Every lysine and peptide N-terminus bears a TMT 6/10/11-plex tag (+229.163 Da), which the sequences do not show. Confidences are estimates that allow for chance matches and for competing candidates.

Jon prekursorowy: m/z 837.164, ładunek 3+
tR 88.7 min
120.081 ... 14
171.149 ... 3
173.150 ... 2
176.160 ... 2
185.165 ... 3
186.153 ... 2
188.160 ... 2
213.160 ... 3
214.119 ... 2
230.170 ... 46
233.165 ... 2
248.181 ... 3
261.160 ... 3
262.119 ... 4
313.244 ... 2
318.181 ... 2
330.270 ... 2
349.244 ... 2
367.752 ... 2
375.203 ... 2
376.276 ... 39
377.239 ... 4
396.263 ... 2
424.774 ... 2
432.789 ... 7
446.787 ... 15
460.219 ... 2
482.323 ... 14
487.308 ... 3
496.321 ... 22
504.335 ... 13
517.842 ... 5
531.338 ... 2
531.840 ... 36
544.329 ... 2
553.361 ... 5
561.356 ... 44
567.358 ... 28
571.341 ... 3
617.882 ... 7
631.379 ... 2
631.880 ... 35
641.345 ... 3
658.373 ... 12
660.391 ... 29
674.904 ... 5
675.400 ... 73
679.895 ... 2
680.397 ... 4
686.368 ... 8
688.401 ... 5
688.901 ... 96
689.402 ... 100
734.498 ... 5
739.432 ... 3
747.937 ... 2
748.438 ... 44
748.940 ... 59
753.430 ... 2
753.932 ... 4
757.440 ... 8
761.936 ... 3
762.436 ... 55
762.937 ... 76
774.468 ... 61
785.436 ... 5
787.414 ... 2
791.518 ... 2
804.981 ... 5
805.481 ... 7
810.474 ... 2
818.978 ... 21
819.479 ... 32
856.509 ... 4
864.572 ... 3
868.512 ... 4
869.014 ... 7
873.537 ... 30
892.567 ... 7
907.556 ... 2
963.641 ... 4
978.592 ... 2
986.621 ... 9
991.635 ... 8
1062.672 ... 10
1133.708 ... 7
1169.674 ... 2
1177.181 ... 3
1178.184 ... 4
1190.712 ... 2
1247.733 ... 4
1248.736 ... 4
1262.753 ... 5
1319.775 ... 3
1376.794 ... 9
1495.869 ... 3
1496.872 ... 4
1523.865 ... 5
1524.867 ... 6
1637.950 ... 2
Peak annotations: 376.276 is y1, 504.335 is y2, 561.356 is y3, 675.400 is y4, 774.468 is y5, 873.537 is y6, 986.621 is y7, 1190.712 is y9, 1247.733 is y10, 377.239 is b1, 734.498 is b2, 367.752 is b2^2, 791.518 is b3, 396.263 is b3^2, 892.567 is b4, 446.787 is b4^2, 991.635 is b5, 496.321 is b5^2, 1062.672 is b6, 531.840 is b6^2, 1133.708 is b7, 567.358 is b7^2, 1262.753 is b8, 631.880 is b8^2, 1319.775 is b9, 660.391 is b9^2, 1376.794 is b10, 688.901 is b10^2, 1523.865 is b11, 762.436 is b11^2, 818.978 is b12^2, 868.512 is b13^2, 487.308 is y2-NH3, 544.329 is y3-NH3, 658.373 is y4-NH3, 757.440 is y5-NH3, 856.509 is y6-NH3, 679.895 is b10-H2O^2, 753.430 is b11-H2O^2, 349.244 is a1, 864.572 is a4, 963.641 is a5, 1495.869 is a11, 185.165 is int(LV-CO), 213.160 is int(LV), 214.119 is int(VN), 233.165 is int(FL-CO), 261.160 is int(FL), 262.119 is int(GGF), 318.181 is int(GFL), 375.203 is int(GGFL), 120.081 is F immonium, 230.170 is whole tag, 680.397 is b10-H2O^2 iso1, 689.402 is b10^2 iso1, 753.932 is b11-H2O^2 iso1, 762.937 is b11^2 iso1, 819.479 is b12^2 iso1, 869.014 is b13^2 iso1, 1248.736 is y10 iso1, 1496.872 is a11 iso1, 1524.867 is b11 iso1
Ranked matches:
#1 FKGTVAAEGGFLVVNGQK (prob. 99%)
Share of listed intensity explained: 82%
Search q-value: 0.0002
Measured neutral mass: 2508.470 Da

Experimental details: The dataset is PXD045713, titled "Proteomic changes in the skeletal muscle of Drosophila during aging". Sample organism: Drosophila melanogaster. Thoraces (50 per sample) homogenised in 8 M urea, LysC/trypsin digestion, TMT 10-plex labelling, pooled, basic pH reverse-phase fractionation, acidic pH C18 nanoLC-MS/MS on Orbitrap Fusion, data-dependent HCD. Enzymatic digestion was performed using trypsin. Note that the data were acquired on Orbitrap Fusion with HCD fragmentation.